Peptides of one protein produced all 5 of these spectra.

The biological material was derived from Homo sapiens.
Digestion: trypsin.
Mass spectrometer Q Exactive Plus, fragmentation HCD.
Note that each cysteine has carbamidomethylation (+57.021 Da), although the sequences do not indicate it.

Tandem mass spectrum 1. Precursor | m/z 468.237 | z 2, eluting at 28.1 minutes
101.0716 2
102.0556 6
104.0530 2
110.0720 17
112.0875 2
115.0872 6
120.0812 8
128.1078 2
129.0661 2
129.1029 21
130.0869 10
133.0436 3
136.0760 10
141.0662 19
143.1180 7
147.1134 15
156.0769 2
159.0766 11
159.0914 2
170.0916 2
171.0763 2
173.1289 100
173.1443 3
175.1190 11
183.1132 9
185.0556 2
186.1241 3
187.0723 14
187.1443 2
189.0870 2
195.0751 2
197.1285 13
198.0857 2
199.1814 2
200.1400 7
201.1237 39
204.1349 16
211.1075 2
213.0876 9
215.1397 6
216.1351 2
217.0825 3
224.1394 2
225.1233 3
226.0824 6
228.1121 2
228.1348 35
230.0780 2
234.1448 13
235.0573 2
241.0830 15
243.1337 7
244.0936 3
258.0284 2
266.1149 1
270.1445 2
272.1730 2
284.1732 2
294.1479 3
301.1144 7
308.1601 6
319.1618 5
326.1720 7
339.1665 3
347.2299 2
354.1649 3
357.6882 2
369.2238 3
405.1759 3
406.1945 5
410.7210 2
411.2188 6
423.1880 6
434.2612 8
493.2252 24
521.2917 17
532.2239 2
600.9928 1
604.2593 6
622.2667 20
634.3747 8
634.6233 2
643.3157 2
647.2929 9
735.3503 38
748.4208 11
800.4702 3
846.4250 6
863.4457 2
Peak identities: 102.0556 is imm(E); 129.1029 is y1-H2O; 130.0869 is y1-NH3; 147.1134 is y1; 173.1289 is a2; 183.1132 is b2-H2O; 186.1241 is y2-H2O; 201.1237 is b2; 204.1349 is y2; 319.1618 is y3; 406.1945 is y4; 493.2252 is y5; 604.2593 is y6-H2O; 622.2667 is y6; 735.3503 is y7
Rank 1: SLLESSDGK
Certainty: 99%

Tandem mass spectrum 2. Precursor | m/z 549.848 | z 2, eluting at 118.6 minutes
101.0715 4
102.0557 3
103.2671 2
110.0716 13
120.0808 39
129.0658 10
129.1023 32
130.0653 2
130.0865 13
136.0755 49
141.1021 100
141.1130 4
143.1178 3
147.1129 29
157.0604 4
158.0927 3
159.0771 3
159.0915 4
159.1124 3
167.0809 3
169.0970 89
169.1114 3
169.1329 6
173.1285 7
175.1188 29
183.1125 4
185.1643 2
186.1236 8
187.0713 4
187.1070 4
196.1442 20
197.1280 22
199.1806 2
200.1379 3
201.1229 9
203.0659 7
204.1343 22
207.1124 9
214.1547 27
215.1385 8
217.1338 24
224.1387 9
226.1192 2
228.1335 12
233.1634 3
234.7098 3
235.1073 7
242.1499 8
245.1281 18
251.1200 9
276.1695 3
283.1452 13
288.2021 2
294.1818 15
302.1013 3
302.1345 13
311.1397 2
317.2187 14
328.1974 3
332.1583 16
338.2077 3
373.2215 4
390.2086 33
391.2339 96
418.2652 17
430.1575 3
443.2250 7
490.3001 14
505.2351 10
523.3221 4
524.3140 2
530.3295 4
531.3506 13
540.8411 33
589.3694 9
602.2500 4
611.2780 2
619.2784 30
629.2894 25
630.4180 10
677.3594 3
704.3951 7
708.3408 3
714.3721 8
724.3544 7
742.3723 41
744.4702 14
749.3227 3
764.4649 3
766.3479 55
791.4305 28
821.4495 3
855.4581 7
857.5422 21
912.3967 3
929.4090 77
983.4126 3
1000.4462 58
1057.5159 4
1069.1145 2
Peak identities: 101.0715 is a1; 129.1023 is y1-H2O; 130.0865 is y1-NH3; 147.1129 is y1; 186.1236 is y2-H2O; 187.1070 is y2-NH3; 204.1343 is y2; 214.1547 is a2; 224.1387 is b2-H2O; 242.1499 is b2; 317.2187 is y3; 338.2077 is b3-NH3; 418.2652 is y4; 531.3506 is y5; 540.8411 is precursor-H2O(2+); 630.4180 is y6; 764.4649 is b7-H2O; 857.5422 is y8
Rank 1: QILNVLTLGK
Certainty: 99%
Probable co-eluting peptide: KAQDEGLLSDVVPFK [z=3] - 200.1379 is b2; 294.1818 is y2; 328.1974 is b3; 391.2339 is y3; 443.2250 is b4; 490.3001 is y4; 589.3694 is y5; 629.2894 is b6; 704.3951 is y6; 742.3723 is b7; 791.4305 is y7; 855.4581 is b8; 1057.5159 is b10

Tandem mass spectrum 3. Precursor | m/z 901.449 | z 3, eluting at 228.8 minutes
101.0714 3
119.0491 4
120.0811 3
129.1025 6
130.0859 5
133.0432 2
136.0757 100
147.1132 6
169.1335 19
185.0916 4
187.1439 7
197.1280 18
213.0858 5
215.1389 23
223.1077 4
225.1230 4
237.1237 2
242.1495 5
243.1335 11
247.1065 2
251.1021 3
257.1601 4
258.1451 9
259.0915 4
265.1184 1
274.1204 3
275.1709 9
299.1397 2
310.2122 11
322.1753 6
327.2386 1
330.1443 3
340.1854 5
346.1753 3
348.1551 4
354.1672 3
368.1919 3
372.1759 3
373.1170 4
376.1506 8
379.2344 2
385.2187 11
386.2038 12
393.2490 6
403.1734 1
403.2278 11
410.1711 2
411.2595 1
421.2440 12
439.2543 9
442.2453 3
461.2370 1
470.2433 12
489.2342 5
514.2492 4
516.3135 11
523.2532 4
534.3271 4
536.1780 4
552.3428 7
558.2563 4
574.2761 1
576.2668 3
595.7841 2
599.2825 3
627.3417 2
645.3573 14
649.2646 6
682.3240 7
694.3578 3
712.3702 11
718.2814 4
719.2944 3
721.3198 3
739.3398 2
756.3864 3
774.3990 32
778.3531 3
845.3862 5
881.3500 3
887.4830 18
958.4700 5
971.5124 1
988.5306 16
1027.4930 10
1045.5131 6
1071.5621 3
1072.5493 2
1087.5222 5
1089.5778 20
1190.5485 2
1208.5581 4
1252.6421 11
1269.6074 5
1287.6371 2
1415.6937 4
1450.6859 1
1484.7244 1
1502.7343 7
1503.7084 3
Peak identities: 101.0714 is imm(Q); 129.1025 is y1-H2O; 130.0859 is y1-NH3; 133.0432 is imm(C(cam)); 136.0757 is imm(Y); 147.1132 is y1; 169.1335 is internal-PV-CO; 185.0916 is internal-PD-CO; 197.1280 is internal-PV; 213.0858 is internal-PD; 215.1389 is a2; 223.1077 is internal-SY-CO; 225.1230 is b2-H2O; 237.1237 is internal-YT-CO; 242.1495 is internal-LQ; 243.1335 is b2; 247.1065 is internal-YT-H2O; 251.1021 is internal-SY; 257.1601 is y2-H2O; 258.1451 is y2-NH3; 259.0915 is internal-EE; 265.1184 is internal-YT; 274.1204 is internal-LC; 275.1709 is y2; 310.2122 is internal-LPV; 322.1753 is b3-H2O; 340.1854 is b3; 354.1672 is internal-IEE-H2O; 372.1759 is internal-IEE; 373.1170 is internal-CPD; 376.1506 is internal-PDY; 385.2187 is y3-H2O; 386.2038 is y3-NH3; 403.2278 is y3; 411.2595 is a4; 421.2440 is b4-H2O; 439.2543 is b4; 470.2433 is internal-PVLC; 489.2342 is internal-PDYL; 516.3135 is y4; 534.3271 is b5-H2O; 536.1780 is internal-CPDY; 552.3428 is b5; 576.2668 is internal-PDYLS; 627.3417 is y5-H2O; 645.3573 is y5; 682.3240 is internal-PVLCPD; 694.3578 is b6-H2O; 712.3702 is b6; 756.3864 is y6-H2O; 774.3990 is y6; 887.4830 is y7; 971.5124 is y8-NH3; 988.5306 is y8; 1071.5621 is y9-H2O; 1072.5493 is y9-NH3; 1087.5222 is b9; 1089.5778 is y9; 1252.6421 is y10; 1269.6074 is b11-H2O; 1287.6371 is b11; 1415.6937 is y11; 1450.6859 is b12; 1484.7244 is y12-H2O; 1502.7343 is y12
Rank 1: ELPVLCPDYLSYYTTIEELQQK
Certainty: 99%

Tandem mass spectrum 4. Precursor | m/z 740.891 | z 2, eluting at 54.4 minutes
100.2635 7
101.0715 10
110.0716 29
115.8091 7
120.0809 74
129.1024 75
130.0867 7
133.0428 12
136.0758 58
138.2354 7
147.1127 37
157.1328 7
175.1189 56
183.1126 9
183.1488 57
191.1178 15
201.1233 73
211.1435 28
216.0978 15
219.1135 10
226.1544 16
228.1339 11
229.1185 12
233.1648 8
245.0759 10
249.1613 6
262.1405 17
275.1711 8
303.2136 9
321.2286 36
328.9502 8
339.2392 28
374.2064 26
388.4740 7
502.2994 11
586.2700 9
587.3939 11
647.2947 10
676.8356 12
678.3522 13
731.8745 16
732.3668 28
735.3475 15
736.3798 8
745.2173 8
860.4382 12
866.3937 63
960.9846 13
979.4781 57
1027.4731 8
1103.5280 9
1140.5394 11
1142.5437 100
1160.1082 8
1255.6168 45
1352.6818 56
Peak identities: 120.0809 is imm(F); 136.0758 is imm(Y); 175.1189 is y1; 183.1488 is internal-PI-CO; 211.1435 is internal-PI; 226.1544 is b2; 321.2286 is b3-H2O; 339.2392 is b3; 374.2064 is internal-PIY; 502.2994 is b4; 676.8356 is y11(2+); 731.8745 is precursor-H2O(2+); 732.3668 is precursor-NH3(2+); 735.3475 is y6; 866.3937 is y7; 979.4781 is y8; 1142.5437 is y9; 1255.6168 is y10; 1352.6818 is y11
Rank 1: KPIYLMNNFNAR
Certainty: 99%

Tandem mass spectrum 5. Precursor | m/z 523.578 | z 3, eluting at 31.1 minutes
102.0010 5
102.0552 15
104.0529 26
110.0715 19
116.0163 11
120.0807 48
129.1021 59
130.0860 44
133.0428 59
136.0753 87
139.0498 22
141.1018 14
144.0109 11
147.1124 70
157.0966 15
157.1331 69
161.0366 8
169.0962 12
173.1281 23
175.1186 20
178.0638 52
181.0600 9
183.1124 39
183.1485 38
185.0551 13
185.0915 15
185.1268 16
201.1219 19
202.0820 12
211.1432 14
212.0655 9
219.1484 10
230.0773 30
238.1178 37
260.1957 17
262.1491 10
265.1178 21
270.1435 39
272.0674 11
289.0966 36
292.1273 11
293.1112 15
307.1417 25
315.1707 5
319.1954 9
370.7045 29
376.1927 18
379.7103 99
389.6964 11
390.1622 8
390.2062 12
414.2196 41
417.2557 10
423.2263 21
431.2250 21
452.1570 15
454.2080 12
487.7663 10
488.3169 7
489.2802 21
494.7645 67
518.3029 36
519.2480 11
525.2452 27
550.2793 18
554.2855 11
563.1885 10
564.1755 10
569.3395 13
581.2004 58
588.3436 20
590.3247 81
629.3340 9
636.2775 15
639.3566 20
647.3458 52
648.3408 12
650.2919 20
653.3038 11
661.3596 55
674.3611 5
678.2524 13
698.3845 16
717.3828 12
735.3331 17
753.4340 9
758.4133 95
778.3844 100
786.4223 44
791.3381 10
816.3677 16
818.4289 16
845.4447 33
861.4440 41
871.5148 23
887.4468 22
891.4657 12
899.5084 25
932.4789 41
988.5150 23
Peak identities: 102.0552 is imm(E); 104.0529 is imm(M); 129.1021 is y1-H2O; 130.0860 is y1-NH3; 133.0428 is a1; 136.0753 is imm(Y); 147.1124 is y1; 272.0674 is b2-NH3; 289.0966 is b2; 315.1707 is y5-H2O(2+); 389.6964 is y6(2+); 390.1622 is internal-YEP; 417.2557 is y3; 452.1570 is b3; 494.7645 is y8(2+); 518.3029 is y4; 550.2793 is y9-H2O(2+); 563.1885 is b4-H2O; 564.1755 is b4-NH3; 581.2004 is b4; 629.3340 is y5-H2O; 647.3458 is y5; 678.2524 is b5; 778.3844 is y6; 791.3381 is b6; 891.4657 is y7; 988.5150 is y8
Rank 1: CQYEPIMETNRK
Certainty: 99%
Probable co-eluting peptide: DNYQAFCK [z=2] - 230.0773 is b2; 307.1417 is y2; 454.2080 is y3; 525.2452 is y4; 653.3038 is y5; 816.3677 is y6

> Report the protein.
Keratin, type I cytoskeletal 39 (KRT39, Q6A163).

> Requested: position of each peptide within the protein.
KPIYLMNNFNAR (68-79), ELPVLCPDYLSYYTTIEELQQK (135-156), QILNVLTLGK (204-213), CQYEPIMETNRK (270-281), SLLESSDGK (398-406).

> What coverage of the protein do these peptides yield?
13% (65 of 491 residues).